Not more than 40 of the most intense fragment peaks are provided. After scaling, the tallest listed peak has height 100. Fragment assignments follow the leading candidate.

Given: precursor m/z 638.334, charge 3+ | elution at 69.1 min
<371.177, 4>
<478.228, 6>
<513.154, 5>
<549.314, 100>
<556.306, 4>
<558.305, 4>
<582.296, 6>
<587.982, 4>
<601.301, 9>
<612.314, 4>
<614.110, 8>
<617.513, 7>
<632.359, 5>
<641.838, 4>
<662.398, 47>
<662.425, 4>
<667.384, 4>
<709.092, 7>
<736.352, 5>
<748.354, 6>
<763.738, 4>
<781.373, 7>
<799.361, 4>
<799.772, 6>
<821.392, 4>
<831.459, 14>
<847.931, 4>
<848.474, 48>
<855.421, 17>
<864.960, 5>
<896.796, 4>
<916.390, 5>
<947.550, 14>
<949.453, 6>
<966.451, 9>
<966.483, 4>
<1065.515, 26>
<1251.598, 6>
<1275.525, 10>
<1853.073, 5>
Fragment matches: y(5) (549.314), y(6) (662.398), y(7) (848.474), y(8) (947.550), b(7) (781.373), b(9) (966.451), b(10) (1065.515), b(11) (1251.598), y(10)-NH3++ (558.305), y(15)-H2O++ (847.931)
Candidate: LSTTTNYGQVWIGGFIR (prob. 0.90)
PTMs: none | Chemical formula: C88H133N23O25 | Monoisotopic mass: 1911.9843 Da | Cleavages seen: 5 of 16 | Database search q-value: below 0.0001 | From protein: PRG3 protein (PRG3, A4IFU0) | Location: 144-160 | Protein's organism: Bos taurus | Precursor neutral mass: 1911.980 Da

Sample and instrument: Source organism: Bos taurus. Sample details: material: feces; setting: rewilded free-ranging herd, forest and coastal foraging; extract: microbial cell protein, in-gel tryptic digest. Proteins were digested with trypsin. MS instrument: timsTOF Pro.